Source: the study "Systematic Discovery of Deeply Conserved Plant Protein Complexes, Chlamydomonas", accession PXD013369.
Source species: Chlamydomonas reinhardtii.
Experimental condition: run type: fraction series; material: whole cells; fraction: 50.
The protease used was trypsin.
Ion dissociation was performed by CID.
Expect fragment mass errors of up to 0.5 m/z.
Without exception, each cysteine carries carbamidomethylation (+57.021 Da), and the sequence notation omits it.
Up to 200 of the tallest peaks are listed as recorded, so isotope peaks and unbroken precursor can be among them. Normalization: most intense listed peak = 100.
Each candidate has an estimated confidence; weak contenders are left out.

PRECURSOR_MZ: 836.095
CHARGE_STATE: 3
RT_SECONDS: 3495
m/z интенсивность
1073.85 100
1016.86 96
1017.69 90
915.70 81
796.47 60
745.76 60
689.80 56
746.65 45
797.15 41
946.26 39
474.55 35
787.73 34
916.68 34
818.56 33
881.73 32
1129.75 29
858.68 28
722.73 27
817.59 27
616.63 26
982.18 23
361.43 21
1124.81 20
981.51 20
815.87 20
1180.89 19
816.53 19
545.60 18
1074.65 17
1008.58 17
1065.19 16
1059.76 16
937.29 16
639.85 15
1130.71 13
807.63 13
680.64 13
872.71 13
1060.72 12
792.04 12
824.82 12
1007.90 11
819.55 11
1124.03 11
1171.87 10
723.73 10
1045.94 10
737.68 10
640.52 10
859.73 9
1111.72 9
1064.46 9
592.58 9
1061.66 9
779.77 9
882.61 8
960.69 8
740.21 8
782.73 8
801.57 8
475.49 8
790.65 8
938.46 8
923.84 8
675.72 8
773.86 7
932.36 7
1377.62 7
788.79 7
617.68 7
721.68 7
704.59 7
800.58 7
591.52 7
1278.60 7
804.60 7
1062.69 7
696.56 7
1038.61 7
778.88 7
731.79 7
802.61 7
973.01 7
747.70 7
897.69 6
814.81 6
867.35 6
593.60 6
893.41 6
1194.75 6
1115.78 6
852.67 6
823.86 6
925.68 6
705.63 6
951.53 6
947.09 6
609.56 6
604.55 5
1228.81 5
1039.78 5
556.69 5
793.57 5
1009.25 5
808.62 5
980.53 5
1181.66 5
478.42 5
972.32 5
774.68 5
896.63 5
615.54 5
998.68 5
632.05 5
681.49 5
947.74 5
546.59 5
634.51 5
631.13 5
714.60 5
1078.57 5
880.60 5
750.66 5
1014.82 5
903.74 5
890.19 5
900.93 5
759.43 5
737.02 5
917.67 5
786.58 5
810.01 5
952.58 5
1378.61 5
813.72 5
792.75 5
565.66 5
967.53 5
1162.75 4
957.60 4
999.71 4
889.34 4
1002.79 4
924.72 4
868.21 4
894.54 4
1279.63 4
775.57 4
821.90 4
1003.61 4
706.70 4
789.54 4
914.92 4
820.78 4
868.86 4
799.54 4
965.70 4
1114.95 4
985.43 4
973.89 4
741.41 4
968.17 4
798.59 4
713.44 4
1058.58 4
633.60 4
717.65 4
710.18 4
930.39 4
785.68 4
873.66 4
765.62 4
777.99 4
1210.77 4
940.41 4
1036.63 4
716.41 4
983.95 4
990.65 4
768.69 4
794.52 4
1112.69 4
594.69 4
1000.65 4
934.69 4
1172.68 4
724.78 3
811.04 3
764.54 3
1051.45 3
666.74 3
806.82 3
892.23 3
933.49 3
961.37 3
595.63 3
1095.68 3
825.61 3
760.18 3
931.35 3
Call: GFCHLYDGQEAVLTGIEAAITLK
Probability: 99%
Chemical formula: C112H176N28O35S
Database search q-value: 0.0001
Protein: Pyruvate dehydrogenase E1 component subunit alpha (CHLRE_07g337650v5, A0A2K3DKC3)
Taxon: Chlamydomonas reinhardtii
What each peak is:
361.43	y3
474.55	y4
475.49	y4 13C
545.60	y5
546.59	y5 13C
616.63	y6
617.68	y6 13C
639.85	b11²⁺
680.64	b12-H2O²⁺
745.76	y7
787.73	b14-H2O²⁺
796.47	b14²⁺
807.63	y16²⁺
817.59	y22³⁺
858.68	y8
859.73	y8 13C
872.71	b16-H2O²⁺
881.73	b16²⁺
915.70	y9
916.68	y9 13C
937.29	b17-H2O²⁺
946.26	b17²⁺
981.51	b18²⁺
1016.86	y10
1073.85	b20²⁺
1078.57	b9
1129.75	y11
1130.71	y11 13C
1171.87	b22-H2O²⁺
1180.89	b22²⁺